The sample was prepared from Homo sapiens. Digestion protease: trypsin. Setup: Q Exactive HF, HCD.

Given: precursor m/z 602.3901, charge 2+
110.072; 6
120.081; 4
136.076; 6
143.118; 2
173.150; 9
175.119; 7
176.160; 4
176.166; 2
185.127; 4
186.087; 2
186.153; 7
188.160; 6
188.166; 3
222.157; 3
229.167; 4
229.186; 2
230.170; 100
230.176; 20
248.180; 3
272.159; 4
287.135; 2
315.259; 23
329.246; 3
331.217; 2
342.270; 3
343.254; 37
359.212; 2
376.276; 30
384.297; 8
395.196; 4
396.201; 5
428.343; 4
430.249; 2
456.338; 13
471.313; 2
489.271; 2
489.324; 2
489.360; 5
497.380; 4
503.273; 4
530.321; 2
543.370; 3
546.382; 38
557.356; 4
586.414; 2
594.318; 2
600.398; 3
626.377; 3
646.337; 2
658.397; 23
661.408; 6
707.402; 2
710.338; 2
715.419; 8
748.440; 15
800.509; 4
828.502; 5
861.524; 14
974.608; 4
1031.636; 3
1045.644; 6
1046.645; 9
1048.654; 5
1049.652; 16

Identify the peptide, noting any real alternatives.
[TMT6plex]-IISDGLK[TMT6plex], probable

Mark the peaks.
230.170 = cleaved tag, 315.259 = a1, 343.254 = b1, 376.276 = y1, 428.343 = a2, 456.338 = b2, 489.360 = y2, 543.370 = b3, 546.382 = y3, 658.397 = b4, 661.408 = y4, 715.419 = b5, 748.440 = y5, 800.509 = a6, 828.502 = b6, 861.524 = y6

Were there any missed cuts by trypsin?
None.

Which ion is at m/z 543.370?
The ion b3 accounts for m/z 543.370: the first 3 residues (IIS), charge 1+.